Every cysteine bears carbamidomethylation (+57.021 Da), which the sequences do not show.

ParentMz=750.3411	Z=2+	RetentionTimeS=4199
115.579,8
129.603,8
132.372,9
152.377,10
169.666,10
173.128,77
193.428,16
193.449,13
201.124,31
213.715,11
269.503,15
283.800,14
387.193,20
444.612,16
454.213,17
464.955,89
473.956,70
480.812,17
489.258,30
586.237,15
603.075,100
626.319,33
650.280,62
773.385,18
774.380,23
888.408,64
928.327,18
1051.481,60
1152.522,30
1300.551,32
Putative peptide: SIM(ox)TYDFHGAWR
Chance of being right: 99%
Modifications: oxidation on M3
Molecular formula: C68H94N18O19S
Calculated monoisotopic mass: 1498.6663 Da
Error: +0.9 ppm
Source protein: Chitinase-3-like protein 1 (CHI3L1, P36222)
Species: Homo sapiens
Labelled peaks: [(173.128, "a2"), (201.124, "b2"), (387.193, "y6^2"), (489.258, "y4"), (626.319, "y5"), (650.280, "y10^2"), (773.385, "y6"), (888.408, "y7"), (1051.481, "y8"), (1152.522, "y9")]

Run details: The sample material stems from Homo sapiens. Fragmentation mode: HCD.